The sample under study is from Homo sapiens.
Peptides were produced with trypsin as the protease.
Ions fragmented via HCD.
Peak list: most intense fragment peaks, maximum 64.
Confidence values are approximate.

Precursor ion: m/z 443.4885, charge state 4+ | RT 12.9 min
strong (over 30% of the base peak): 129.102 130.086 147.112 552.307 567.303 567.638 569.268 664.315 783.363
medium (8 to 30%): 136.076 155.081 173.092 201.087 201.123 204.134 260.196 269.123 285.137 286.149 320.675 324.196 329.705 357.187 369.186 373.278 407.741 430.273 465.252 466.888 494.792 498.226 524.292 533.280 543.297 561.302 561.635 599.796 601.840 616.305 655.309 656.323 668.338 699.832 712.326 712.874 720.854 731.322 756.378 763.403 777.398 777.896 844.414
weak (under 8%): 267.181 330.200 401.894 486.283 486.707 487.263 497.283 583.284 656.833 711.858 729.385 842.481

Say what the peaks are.
129.10  y1-H2O
130.09  y1-NH3
147.11  y1
173.09  a2
201.09  b2
260.20  y2
285.14  b5 2+
286.15  int ER
330.20  y8 3+
357.19  b3
369.19  int RPD
373.28  y3
430.27  y7 2+
466.89  b12 3+
486.28  y8-NH3 2+
487.26  int KRSD
494.79  y8 2+
524.29  y13 3+
543.30  y9-H2O 2+
552.31  y9 2+
567.30  y14 3+
567.64  y14 3+ isotope
569.27  b5
601.84  y10 2+
668.34  b6
699.83  b12 2+
756.38  b13 2+
783.36  b7

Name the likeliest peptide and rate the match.
* AERPDVDEKRSDLLK [very high, 99%]

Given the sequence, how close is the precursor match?
Calculated m/z 443.4891 implies an error of -1.3 ppm.